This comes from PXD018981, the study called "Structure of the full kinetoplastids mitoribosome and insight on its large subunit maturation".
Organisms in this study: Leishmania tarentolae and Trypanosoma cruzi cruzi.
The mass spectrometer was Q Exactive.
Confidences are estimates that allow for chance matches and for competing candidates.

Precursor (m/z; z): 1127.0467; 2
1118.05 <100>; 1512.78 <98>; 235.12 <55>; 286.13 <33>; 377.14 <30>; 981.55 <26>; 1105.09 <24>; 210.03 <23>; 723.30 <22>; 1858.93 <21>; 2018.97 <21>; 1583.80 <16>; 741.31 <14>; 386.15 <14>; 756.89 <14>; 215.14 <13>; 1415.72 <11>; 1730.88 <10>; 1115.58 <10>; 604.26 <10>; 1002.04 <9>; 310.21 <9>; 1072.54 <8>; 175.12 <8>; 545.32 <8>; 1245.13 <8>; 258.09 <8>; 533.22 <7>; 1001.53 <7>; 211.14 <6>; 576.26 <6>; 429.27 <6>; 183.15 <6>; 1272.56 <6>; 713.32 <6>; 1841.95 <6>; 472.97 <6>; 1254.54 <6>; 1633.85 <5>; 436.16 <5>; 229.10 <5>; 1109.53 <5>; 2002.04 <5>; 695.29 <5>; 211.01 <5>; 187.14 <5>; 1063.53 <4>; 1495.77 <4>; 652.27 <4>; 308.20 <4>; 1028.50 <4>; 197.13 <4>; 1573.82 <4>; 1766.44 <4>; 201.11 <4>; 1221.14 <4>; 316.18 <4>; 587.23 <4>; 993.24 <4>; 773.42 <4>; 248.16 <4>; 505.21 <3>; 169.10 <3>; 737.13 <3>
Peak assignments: y1 = 175.12; y4 = 545.32; y8 = 981.55; y12 = 1415.72; y13 = 1512.78; y13^2 = 756.89; y14 = 1583.80; y15 = 1730.88; y16 = 1858.93; y17 = 2018.97; b2 = 235.12; b6 = 741.31; b11 = 1272.56; y13-17 = 1495.77; y16-17 = 1841.95; b3-18 = 377.14; b5-18 = 652.27; b6-18 = 723.30; b11-18 = 1254.54; a6 = 713.32; precursor-18^2 = 1118.05; internal AP = 169.10; internal PI-28 = 183.15; internal PI = 211.14; internal PC[+57.0215] = 258.09; internal PPI = 308.20; internal PC[+57.0215]Q = 386.15; internal C[+57.0215]QF = 436.16; internal PC[+57.0215]QF = 533.22; internal PC[+57.0215]QFA = 604.26
Peptide call: HPC[+57.0215]QFAPPSSYPPIEALWR
Probability correct: 99%
Mods: carbamidomethylation on C3
Formula: C105H149N27O27S
Calculated mass: 2252.0837 Da
Precursor mass error: -2.2 ppm
Explained intensity: 69%
Bond coverage: 9 of 18
Measured neutral mass: 2252.079 Da
Order taken from the database: H1-P2, P8-Y11, P12-E15, A16-W18